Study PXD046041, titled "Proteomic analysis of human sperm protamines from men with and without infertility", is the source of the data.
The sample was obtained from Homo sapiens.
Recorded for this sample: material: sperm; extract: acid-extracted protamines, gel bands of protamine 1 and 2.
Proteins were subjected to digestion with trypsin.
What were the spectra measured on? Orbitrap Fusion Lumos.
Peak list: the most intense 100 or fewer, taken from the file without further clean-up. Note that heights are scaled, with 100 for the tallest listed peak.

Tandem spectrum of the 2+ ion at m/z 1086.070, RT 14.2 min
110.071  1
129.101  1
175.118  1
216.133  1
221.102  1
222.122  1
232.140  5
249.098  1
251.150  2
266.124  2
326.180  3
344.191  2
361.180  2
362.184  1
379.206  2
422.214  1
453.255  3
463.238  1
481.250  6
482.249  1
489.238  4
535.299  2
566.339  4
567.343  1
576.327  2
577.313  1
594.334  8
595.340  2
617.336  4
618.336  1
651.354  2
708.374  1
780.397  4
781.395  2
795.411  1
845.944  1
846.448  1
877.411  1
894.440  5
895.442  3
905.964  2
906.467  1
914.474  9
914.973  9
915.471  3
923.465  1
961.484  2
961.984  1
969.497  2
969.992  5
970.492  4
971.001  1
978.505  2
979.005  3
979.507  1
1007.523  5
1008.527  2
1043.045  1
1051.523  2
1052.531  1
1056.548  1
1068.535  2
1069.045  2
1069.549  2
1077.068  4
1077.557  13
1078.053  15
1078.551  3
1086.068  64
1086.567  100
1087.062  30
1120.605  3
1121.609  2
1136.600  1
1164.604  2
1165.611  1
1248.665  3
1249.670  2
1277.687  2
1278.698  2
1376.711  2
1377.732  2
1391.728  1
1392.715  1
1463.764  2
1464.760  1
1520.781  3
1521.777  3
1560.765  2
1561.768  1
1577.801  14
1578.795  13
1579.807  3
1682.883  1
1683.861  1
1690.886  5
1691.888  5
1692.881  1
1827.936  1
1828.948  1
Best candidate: SKQHLGGSQQLLNYKQEGR (almost certain)
Modified residues: none
Monoisotopic mass: 2170.1243 Da
Share of listed intensity explained: 95%
Protein match: Semenogelin-2 (SEMG2, Q02383)
Position in protein: 96-114
Neutral mass: 2170.125 Da
Assigned peaks: 175.12 = y1, 232.14 = y2, 361.18 = y3, 489.24 = y4, 617.34 = y5, 780.40 = y6, 894.44 = y7, 1007.52 = y8, 1120.61 = y9, 1248.67 = y10, 1376.71 = y11, 1463.76 = y12, 1520.78 = y13, 1577.80 = y14, 1690.89 = y15, 845.94 = y15++, 1827.94 = y16, 914.47 = y16++, 978.51 = y17++, 216.13 = b2, 344.19 = b3, 481.25 = b4, 594.33 = b5, 651.35 = b6, 708.37 = b7, 795.41 = b8, 923.47 = b9, 1051.52 = b10, 1164.60 = b11, 1277.69 = b12, 1391.73 = b13, 1682.88 = b15, 877.41 = y7-NH3, 1560.77 = y14-NH3, 969.50 = y17-H2O++, 969.99 = y17-NH3++, 326.18 = b3-H2O, 463.24 = b4-H2O, 576.33 = b5-H2O, 577.31 = b5-NH3, 961.48 = b17-H2O++, 453.26 = a4, 566.34 = a5, 1077.07 = p-H2O++, 1077.56 = p-NH3++, 1086.07 = p++, 251.15 = internal HL, 266.12 = internal QH, 379.21 = internal QHL, 110.07 = H immonium, 362.18 = y3 isotope, 482.25 = b4 isotope, 567.34 = a5 isotope, 595.34 = b5 isotope, 618.34 = y5 isotope, 781.40 = y6 isotope, 846.45 = y15++ isotope, 895.44 = y7 isotope, 914.97 = y16++ isotope, 915.47 = y16++ 2nd isotope, 961.98 = b17-H2O++ isotope, 970.49 = y17-NH3++ isotope, 971.00 = y17-NH3++ 2nd isotope, 979.01 = y17++ isotope, 979.51 = y17++ 2nd isotope, 1008.53 = y8 isotope, 1052.53 = b10 isotope, 1078.05 = p-NH3++ isotope, 1078.55 = p-NH3++ 2nd isotope, 1086.57 = p++ isotope, 1087.06 = p++ 2nd isotope, 1121.61 = y9 isotope, 1165.61 = b11 isotope, 1249.67 = y10 isotope, 1278.70 = b12 isotope, 1464.76 = y12 isotope, 1521.78 = y13 isotope, 1561.77 = y14-NH3 isotope, 1578.80 = y14 isotope, 1579.81 = y14 2nd isotope, 1691.89 = y15 isotope, 1692.88 = y15 2nd isotope, 1828.95 = y16 isotope